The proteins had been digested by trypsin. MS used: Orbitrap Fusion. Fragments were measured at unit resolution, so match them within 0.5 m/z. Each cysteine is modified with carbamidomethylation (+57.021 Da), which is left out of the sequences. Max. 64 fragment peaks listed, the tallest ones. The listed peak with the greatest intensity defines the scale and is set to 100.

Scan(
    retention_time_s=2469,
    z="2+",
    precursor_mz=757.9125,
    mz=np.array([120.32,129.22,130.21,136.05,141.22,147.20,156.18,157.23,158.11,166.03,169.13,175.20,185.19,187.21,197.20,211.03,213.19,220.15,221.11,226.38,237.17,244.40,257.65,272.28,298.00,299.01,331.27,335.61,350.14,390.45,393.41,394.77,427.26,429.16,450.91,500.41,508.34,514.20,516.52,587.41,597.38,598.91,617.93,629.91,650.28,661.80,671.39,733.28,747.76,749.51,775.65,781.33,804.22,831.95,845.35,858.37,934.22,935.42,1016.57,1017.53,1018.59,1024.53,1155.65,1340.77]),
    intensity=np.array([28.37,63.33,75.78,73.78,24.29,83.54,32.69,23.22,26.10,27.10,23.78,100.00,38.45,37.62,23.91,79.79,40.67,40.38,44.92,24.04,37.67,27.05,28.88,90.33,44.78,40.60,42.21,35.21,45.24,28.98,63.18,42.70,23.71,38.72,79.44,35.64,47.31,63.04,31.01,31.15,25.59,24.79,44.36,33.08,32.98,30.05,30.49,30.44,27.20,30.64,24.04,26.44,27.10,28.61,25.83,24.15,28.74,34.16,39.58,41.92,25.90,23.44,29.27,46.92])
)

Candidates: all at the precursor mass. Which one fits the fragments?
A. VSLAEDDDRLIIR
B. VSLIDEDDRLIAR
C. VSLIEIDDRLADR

A.

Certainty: confident
Fragment matches:
y1: 175.20
y4: 514.20
y6(2+): 393.41
y7(2+): 450.91
y8(2+): 508.34
b2: 187.21
b5: 500.41
b8: 845.35
b12: 1340.77
y1-NH3: 158.11
b2-H2O: 169.13
b6-H2O: 597.38
a3: 272.28